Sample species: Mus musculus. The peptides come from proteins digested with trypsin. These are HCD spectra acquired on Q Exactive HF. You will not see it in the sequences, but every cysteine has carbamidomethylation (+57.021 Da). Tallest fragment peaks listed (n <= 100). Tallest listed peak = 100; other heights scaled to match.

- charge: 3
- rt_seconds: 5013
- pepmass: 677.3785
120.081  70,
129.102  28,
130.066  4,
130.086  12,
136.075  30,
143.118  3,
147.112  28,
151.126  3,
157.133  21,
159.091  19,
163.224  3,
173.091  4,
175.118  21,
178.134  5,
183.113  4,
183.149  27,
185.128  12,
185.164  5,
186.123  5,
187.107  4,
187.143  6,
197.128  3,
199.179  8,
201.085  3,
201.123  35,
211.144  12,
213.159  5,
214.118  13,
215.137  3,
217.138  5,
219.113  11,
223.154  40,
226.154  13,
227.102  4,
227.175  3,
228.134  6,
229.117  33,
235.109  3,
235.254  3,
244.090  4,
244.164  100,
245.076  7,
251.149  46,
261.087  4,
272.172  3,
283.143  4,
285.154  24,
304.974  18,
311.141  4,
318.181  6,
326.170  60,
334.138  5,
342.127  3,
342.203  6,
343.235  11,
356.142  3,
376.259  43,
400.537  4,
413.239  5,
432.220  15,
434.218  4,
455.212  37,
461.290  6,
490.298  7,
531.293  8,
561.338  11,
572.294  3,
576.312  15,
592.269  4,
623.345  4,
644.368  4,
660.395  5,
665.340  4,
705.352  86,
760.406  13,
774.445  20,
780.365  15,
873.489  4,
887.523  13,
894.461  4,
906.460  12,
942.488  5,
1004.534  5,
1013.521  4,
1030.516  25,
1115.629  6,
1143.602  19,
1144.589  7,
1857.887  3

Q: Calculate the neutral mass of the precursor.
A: 2029.114 Da [(m/z − 1.00728) × 3].

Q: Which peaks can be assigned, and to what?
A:
  244.164 y2+
  705.352 b6+
  120.081 imm. F
  326.170 PLD internal
  251.149 b2+
  223.154 a2+
  455.212 PLDE internal
  201.123 LD-CO internal
  229.117 LD internal
  129.102 y1-H2O+
  147.112 y1+
  183.149 IP-CO internal
  1030.516 b9+
  285.154 NVA internal
  774.445 y7+
  1143.602 b10+
  432.220 NVAF internal
  576.312 b5+
  214.118 NV internal
  887.523 y8+
  226.154 y2-H2O+
  211.144 IP internal
  130.086 y1-NH3+
  219.113 AF internal
  561.338 y5+
  343.235 y3+
  199.179 LL-CO internal
  490.298 y4+
  245.076 DE internal
  342.203 IDL internal
  461.290 b4+
  228.134 LN internal
  1115.629 y10+
  318.181 VAF internal
  186.123 NV-CO internal
  227.102 EP internal
  197.128 VP internal
  227.175 LL internal
  342.127 DEP internal

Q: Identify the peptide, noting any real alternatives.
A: HIPLDEPIDLLNVAFVPK - 99%

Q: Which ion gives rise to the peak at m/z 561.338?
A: At m/z 561.338: y5+, corresponding to the last 5 residues (AFVPK), charge 1+.

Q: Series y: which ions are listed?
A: y1, y2, y3, y4, y5, y7, y8 and y10.

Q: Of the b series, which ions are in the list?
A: b2, b4, b5, b6, b9 and b10.